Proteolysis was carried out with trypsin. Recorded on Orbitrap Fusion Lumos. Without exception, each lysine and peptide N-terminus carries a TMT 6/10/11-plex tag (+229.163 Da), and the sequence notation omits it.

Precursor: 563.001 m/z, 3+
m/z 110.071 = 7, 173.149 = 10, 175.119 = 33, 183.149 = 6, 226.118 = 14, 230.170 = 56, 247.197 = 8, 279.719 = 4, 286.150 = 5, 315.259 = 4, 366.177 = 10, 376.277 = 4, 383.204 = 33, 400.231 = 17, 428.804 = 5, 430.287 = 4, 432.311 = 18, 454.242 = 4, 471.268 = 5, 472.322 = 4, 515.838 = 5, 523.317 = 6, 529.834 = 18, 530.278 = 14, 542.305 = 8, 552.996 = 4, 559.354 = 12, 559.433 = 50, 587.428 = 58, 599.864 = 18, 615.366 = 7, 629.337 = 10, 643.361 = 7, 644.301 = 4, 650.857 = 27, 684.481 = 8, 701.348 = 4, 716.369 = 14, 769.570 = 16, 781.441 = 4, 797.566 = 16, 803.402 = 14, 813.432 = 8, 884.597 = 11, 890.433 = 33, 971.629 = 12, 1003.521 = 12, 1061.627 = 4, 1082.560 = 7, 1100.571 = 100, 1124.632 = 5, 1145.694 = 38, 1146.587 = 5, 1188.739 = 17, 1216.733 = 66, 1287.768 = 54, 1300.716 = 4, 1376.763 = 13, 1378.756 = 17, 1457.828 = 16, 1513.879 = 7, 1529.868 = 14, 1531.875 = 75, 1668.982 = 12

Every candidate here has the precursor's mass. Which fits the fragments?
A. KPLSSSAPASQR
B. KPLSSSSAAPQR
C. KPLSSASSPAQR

B
Matched b and y ion counts: 13 for A, 19 for B and 13 for C.

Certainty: confident
Peak annotations: y1 (175.119); y3 (400.231); y4 (471.268); y5 (542.305); y6 (629.337); y7 (716.369); y8 (803.402); y9 (890.433); y10 (1003.521); y11 (1100.571); b1 (587.428); b2 (684.481); b3 (797.566); b4 (884.597); b5 (971.629); b6++ (529.834); b7 (1145.694); b8 (1216.733); b9 (1287.768); y2-NH3 (286.150); y3-NH3 (383.204); y4-NH3 (454.242); y11-H2O (1082.560); b8-H2O++ (599.864); a1 (559.433); a3 (769.570); a8 (1188.739); internal-PQ (226.118); intact tag (230.170)